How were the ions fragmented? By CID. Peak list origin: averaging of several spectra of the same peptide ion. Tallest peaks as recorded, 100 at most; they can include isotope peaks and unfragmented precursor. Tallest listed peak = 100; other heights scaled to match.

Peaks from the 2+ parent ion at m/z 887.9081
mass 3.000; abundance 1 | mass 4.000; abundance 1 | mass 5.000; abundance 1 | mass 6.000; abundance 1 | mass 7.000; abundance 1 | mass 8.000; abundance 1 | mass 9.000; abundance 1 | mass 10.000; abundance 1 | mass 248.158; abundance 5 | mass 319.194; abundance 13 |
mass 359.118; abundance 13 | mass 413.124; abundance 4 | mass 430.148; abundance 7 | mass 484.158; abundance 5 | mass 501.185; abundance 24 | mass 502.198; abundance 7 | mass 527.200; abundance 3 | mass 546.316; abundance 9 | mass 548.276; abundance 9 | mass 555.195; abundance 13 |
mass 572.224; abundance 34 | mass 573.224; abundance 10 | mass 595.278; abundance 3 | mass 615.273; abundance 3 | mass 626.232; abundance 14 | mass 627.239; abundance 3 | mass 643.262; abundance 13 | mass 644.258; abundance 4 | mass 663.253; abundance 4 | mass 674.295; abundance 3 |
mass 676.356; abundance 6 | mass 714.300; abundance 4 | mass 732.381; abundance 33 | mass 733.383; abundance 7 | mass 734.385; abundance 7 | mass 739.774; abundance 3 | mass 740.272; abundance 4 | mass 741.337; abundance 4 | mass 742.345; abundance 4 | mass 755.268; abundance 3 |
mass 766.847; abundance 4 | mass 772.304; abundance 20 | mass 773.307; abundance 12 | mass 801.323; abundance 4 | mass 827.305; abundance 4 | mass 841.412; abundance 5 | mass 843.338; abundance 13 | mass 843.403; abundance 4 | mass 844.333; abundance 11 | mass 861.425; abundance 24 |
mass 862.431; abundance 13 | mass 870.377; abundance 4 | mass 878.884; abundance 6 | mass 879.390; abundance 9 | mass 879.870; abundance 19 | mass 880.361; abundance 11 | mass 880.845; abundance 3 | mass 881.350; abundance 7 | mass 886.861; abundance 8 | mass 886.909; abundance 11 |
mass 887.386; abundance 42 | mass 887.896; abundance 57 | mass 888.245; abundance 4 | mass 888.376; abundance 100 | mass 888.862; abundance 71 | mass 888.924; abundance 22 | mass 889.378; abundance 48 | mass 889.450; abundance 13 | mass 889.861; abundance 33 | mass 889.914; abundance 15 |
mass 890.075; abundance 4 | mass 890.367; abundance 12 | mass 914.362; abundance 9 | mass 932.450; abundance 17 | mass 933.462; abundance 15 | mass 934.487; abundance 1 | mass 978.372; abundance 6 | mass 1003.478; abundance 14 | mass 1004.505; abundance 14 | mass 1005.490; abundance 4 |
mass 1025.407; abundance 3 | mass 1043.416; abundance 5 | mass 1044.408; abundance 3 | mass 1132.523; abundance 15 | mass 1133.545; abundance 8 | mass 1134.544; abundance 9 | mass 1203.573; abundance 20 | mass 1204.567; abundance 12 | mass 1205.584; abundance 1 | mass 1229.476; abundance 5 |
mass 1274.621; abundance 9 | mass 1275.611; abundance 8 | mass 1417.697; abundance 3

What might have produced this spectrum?
DNEAAAAEAAEGEGAVATK (99%)

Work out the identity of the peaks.
887.896 [precursor++]; 572.224 [b_6]; 732.381 [y_8]; 861.425 [y_9]; 501.185 [b_5]; 1203.573 [y_13]; 772.304 [b_8]; 932.450 [y_10]; 1132.523 [y_12]; 933.462 [y_10 isotope]; 626.232 [b_7-NH3]; 1003.478 [y_11]; 643.262 [b_7]; 319.194 [y_3]; 359.118 [b_3]; 555.195 [b_6-NH3]; 843.338 [b_9]; 862.431 [y_9 isotope]; 773.307 [b_8 isotope]; 1204.567 [y_13 isotope]; 844.333 [b_9 isotope]; 573.224 [b_6 isotope]; 1134.544 [y_12 2nd isotope]; 1274.621 [y_14]; 914.362 [b_10]; 879.390 [precursor-NH3++]; 546.316 [y_6]; 1133.545 [y_12 isotope]; 1275.611 [y_14 isotope]; 430.148 [b_4]; 733.383 [y_8 isotope]; 878.884 [precursor-H2O++]; 1043.416 [b_11]; 1229.476 [b_13]; 248.158 [y_2]; 484.158 [b_5-NH3]; 413.124 [b_4-NH3]; 843.403 [y_9-H2O]; 644.258 [b_7 isotope]; 755.268 [b_8-NH3]; 1044.408 [b_11 isotope]; 627.239 [b_7-NH3 isotope]; 615.273 [a_7]; 1025.407 [b_11-H2O]; 1205.584 [y_13 2nd isotope]

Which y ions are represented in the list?
y2, y3, y6, y8, y9, y10, y11, y12, y13 and y14.

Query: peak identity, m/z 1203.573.
The ion at m/z 1203.573 is y_13, corresponding to the last 13 residues (AEAAEGEGAVATK), charge 1+.

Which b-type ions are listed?
b3, b4, b5, b6, b7, b8, b9, b10, b11 and b13.